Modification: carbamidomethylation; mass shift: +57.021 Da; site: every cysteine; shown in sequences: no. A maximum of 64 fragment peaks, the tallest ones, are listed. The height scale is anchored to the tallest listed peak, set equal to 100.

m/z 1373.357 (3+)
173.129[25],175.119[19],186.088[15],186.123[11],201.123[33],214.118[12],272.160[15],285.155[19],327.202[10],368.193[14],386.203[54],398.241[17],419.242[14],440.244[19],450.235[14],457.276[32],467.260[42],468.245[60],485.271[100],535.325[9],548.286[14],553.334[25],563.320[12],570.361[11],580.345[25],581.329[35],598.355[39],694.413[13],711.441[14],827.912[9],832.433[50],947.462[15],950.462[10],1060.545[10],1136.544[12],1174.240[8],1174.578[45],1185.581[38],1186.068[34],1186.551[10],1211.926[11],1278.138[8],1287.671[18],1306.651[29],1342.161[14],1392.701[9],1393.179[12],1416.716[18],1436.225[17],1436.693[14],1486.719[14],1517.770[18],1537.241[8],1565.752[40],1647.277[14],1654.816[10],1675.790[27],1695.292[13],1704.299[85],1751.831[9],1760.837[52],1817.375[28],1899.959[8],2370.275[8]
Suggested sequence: SLANVILGGYGTTSTAGGKPMEISGTHTEINLDNAVEMIR
Confidence: confident
PTMs: none
Elemental formula: C175H289N49O61S2
Backbone bonds with an ion: 29 of 39
Protein: NAD(P) transhydrogenase, mitochondrial (Nnt, Q61941)
Location: 883-922
Protein's organism: Mus musculus
Order not fixed by the main ion series: S1-L2, G18-K19, P20-I23, S24-T26, N34-V36, M38-I39
Annotation:
173.129  a2
175.119  y1
186.088  int. AN
186.123  int. GK
201.123  b2
214.118  int. NV
272.160  b3
285.155  int. ANV
327.202  int. NVI
368.193  b4-H2O
386.203  b4
398.241  int. LANV
419.242  y3
457.276  a5
467.260  b5-H2O
468.245  b5-NH3
485.271  b5
548.286  y4
570.361  a6
580.345  b6-H2O
581.329  b6-NH3
598.355  b6
694.413  b7-NH3
711.441  b7
827.912  y14^2+
832.433  y7
947.462  y8
950.462  y17^2+
1060.545  y9
1174.578  y10
1185.581  y21^2+
1278.138  y23^2+
1287.671  y11
1306.651  y24^2+
1342.161  y25^2+
1392.701  y26^2+
1416.716  y12
1436.225  y27^2+
1486.719  y28^2+
1517.770  y13
1537.241  y29^2+
1565.752  y30^2+
1647.277  y31^2+
1654.816  y14
1675.790  y32^2+
1695.292  y33-H2O^2+
1704.299  y33^2+
1751.831  y34-H2O^2+
1760.837  y34^2+
1817.375  y35^2+

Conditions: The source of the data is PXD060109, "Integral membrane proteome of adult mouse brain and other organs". The sample was prepared from Mus musculus. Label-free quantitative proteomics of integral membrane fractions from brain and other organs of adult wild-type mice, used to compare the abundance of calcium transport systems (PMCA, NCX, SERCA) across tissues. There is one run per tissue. Sample conditions: genotype: wild type; material: heart; extract: integral membrane fraction (carbonate-extracted); time: adult. Protein cleavage by trypsin.